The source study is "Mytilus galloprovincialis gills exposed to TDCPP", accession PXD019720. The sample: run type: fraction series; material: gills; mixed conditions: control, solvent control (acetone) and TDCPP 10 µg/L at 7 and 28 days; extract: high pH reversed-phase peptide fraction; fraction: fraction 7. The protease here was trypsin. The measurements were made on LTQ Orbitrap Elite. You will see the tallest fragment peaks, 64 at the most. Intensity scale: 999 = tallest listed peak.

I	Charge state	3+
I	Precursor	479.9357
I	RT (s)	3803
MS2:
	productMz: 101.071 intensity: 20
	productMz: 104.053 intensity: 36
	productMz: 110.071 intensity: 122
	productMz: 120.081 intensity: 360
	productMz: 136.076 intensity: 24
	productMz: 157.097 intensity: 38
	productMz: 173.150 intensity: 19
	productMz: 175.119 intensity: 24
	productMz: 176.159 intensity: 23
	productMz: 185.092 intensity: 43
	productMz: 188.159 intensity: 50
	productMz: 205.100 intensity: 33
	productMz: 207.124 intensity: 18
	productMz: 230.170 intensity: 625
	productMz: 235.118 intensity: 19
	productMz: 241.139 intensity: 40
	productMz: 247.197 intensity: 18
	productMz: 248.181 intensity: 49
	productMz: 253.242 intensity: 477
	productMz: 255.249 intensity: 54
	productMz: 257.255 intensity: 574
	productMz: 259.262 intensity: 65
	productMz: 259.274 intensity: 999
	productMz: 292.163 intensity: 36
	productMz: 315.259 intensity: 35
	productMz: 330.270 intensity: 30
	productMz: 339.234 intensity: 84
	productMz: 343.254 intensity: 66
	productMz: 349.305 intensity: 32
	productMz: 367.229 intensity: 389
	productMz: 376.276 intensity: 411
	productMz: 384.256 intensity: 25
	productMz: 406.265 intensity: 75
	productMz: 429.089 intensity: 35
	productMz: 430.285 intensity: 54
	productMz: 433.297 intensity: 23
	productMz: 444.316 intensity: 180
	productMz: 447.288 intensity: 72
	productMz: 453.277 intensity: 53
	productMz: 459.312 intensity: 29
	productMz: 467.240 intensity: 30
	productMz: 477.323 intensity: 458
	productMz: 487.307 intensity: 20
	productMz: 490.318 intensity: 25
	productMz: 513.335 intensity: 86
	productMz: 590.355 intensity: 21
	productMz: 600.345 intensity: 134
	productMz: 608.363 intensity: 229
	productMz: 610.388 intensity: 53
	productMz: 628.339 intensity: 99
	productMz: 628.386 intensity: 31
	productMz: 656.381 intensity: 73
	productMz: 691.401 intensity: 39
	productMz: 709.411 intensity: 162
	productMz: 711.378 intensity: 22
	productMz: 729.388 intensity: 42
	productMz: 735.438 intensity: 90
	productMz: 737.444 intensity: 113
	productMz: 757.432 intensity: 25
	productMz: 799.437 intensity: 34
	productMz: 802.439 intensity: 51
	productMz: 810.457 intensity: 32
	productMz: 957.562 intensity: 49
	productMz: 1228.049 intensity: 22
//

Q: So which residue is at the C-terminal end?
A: That is lysine (K).

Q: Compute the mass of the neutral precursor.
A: 1436.785 Da, which is the difference m/z − 1.00728 multiplied by 3.

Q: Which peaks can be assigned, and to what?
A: {"104.053": "imm. M", "110.071": "imm. H", "120.081": "imm. F", "230.170": "cleaved tag", "241.139": "b2^2+", "339.234": "a1", "367.229": "b1", "376.276": "y1", "453.277": "a2", "459.312": "y2-H2O", "477.323": "y2", "590.355": "y3-H2O", "600.345": "a3", "608.363": "y3", "628.339": "b3", "691.401": "y4-H2O", "709.411": "y4", "711.378": "b4-H2O", "729.388": "b4", "810.457": "y5"}

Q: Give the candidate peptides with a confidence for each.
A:
1. (tmt)-HNFTTMTK(tmt) (99%)

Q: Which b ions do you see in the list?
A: b1, b2, b3 and b4.

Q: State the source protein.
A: Calcium binding protein 39 (MGAL_10B079328, A0A8B6E768), residues 240 to 247.

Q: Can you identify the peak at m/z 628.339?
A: Identity of m/z 628.339: b3 - the first 3 residues (HNF), charge 1+.